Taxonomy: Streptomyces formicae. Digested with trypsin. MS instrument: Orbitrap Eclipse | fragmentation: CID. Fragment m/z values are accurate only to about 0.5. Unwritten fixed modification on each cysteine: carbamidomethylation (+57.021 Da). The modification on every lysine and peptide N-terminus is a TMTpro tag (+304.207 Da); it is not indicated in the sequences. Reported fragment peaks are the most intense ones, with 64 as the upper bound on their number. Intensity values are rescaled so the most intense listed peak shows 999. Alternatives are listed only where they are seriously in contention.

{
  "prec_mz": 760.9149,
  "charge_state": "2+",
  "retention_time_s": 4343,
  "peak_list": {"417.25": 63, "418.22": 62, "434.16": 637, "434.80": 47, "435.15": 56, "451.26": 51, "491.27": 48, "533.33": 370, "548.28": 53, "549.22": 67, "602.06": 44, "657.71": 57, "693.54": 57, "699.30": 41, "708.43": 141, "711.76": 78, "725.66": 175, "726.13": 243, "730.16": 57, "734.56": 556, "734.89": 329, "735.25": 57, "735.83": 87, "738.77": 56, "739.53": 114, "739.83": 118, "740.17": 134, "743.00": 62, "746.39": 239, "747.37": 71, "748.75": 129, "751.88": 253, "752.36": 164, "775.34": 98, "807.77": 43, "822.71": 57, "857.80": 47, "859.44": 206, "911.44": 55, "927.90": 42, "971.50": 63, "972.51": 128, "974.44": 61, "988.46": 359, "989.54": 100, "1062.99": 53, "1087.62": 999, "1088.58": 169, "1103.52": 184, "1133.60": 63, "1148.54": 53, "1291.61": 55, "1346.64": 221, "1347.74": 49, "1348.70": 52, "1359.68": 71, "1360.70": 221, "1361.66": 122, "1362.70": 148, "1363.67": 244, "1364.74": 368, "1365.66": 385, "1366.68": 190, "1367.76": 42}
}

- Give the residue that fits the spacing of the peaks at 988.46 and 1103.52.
  The gap amounts to 115.06; the matching residue is aspartate (D) at residue mass 115.03.

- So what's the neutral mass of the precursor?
  It is 1519.815 Da, since (m/z − 1.00728) × 2 gives that value.

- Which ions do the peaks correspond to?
  1087.62 → b7
434.16 → y4
533.33 → b2
988.46 → y9
751.88 → prec-H2O²⁺
746.39 → b4
1346.64 → b10
859.44 → b5
1103.52 → y10
1088.58 → b7+i
972.51 → b6
989.54 → y9+i
775.34 → y7
747.37 → b4+i
549.22 → y5
971.50 → y9-NH3
418.22 → b1
1347.74 → b10+i

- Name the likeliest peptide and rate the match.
  LDNVLIDGSDR [99%]

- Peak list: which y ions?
  y4, y5, y7, y9 and y10.

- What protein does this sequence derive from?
  Putative aminoglycoside phosphotransferase (KY5_1548, A0A291Q4Z1), residues 211 to 221.

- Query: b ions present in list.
  b1, b2, b4, b5, b6, b7 and b10.

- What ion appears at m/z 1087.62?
  m/z: 1087.62 | Ion: b7 | Description: the first 7 residues (LDNVLID), charge 1+